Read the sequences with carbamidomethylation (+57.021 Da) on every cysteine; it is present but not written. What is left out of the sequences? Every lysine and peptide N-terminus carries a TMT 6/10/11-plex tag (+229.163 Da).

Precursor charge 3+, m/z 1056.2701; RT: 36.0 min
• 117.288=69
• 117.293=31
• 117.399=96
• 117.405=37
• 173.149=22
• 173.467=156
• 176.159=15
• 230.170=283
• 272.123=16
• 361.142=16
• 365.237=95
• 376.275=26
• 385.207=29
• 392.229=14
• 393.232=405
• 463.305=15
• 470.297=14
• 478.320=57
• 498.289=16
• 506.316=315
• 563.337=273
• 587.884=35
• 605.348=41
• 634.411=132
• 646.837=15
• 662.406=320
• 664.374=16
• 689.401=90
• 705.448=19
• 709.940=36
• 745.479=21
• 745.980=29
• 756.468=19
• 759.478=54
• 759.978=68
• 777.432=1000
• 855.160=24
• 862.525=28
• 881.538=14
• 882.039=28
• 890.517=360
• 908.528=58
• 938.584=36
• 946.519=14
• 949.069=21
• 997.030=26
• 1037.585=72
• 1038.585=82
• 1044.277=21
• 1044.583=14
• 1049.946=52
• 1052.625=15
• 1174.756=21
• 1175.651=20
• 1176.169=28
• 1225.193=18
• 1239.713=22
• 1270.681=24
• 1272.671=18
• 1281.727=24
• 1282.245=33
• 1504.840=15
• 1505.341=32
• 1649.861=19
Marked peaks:
y1 +K 376.275
y2 +S 463.305
y4 +PE 689.401
y7 +VQQ 1044.583
y9(2+) +PE(na) 646.837
y12 +PFL 1649.861
y15(2+) +PFV 997.030
y16(2+) +K 1175.651
y17(2+) +V 1225.193
y18(2+) +L 1281.727
b3 +FLD 605.348
b6 +LVK 1174.756
b6(2+) 587.884
b8(2+) +PF 709.940
b9(2+) +V 759.478
b11(2+) +PF 881.538
b17(2+) 1239.713
tag ion 230.170
b9(2+) iso1 759.978
b11(2+) iso1 882.039
Assignment: FLDLVKPFVPFLPEVQQPESK + a sodium ion in place of a proton (+21.982 Da) (site open)
Est. probability: 40%
Observed mass: 3165.788 Da

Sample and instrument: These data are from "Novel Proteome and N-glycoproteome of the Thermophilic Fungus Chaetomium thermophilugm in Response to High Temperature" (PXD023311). Biological source: Thermochaetoides thermophila. Digestion: trypsin. These are HCD spectra acquired on Q Exactive Plus.